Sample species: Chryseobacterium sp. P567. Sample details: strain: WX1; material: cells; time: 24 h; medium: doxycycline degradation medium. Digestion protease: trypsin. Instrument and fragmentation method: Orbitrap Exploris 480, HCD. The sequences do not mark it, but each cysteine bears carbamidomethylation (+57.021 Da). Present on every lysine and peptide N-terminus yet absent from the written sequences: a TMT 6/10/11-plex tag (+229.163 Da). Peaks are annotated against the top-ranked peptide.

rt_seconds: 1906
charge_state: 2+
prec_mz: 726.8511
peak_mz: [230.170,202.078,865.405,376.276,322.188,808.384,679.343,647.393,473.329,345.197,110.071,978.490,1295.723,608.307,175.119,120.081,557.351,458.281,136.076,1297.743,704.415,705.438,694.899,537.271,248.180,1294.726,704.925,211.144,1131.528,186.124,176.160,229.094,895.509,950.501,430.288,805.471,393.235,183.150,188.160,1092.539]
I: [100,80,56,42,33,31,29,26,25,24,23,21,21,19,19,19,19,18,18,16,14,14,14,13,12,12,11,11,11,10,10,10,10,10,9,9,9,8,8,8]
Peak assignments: Imm-F at 120.081; intact tag at 230.170; b2 at 537.271; b3 at 608.307; b4 at 679.343; b5 at 808.384; b6 at 865.405; a7 at 950.501; b7 at 978.490; b8 at 1092.539
Possible identities:
  FCAAEGLNNVE - 99%
Calculated monoisotopic mass: 1451.6918 Da | Mass error: -2.8 ppm | Matched intensity: 36% | Bonds covered: 7 of 10 | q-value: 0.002 | Measured neutral mass: 1451.688 Da | Peptide ends: one end was not made by the enzyme | Order not shown by the fragments: F1-C2, N9-E11